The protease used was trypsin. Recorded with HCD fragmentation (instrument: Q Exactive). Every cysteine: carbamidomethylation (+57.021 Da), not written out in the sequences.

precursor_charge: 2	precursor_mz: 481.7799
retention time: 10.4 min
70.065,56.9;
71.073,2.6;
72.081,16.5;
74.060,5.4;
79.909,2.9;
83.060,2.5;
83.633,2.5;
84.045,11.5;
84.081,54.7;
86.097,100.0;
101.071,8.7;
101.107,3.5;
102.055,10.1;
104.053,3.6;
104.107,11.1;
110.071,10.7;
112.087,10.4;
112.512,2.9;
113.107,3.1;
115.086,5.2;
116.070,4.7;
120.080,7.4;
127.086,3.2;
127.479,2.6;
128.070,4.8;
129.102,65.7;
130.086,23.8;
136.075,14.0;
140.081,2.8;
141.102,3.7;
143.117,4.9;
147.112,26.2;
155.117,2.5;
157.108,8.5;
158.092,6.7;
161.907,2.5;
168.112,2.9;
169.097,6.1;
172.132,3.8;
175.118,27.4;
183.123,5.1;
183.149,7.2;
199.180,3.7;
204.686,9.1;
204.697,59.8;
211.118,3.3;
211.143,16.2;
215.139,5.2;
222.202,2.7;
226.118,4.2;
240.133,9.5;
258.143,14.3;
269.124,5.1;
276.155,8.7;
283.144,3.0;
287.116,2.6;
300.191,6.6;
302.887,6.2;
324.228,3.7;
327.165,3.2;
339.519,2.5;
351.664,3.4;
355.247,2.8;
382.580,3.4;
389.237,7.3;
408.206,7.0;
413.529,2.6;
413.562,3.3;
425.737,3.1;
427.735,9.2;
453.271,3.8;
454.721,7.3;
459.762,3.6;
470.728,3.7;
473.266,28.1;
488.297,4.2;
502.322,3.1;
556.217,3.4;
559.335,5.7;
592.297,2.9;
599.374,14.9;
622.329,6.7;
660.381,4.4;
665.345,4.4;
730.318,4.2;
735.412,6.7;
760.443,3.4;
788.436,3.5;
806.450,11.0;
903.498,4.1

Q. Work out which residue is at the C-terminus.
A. Arginine, symbol R.

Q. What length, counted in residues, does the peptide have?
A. 8 residues in total.

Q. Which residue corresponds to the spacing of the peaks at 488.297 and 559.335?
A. That is a gap of 71.038, so it matches alanine (A) (residue mass 71.037).

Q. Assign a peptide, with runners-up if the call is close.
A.
- RAIFATQR (firm)

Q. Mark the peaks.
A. 86.097 -> immonium L/I; 473.266 -> precursor-NH3++; 175.118 -> y1; 84.045 -> immonium Q-NH3; 806.450 -> y7; 112.087 -> immonium R-NH3; 101.071 -> immonium Q; 157.108 -> y1-H2O; 120.080 -> immonium F; 735.412 -> y6; 622.329 -> y5; 158.092 -> y1-NH3; 559.335 -> b5; 74.060 -> immonium T; 660.381 -> b6; 488.297 -> b4; 788.436 -> b7; 760.443 -> a7; 211.118 -> b2-NH3

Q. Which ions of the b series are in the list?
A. b4, b5, b6 and b7.

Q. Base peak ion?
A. The peak at m/z 86.097 is the ion immonium L/I, which here means the immonium ion of leucine or isoleucine.

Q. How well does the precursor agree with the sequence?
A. With a calculated m/z of 481.7802, the error comes to -0.5 ppm.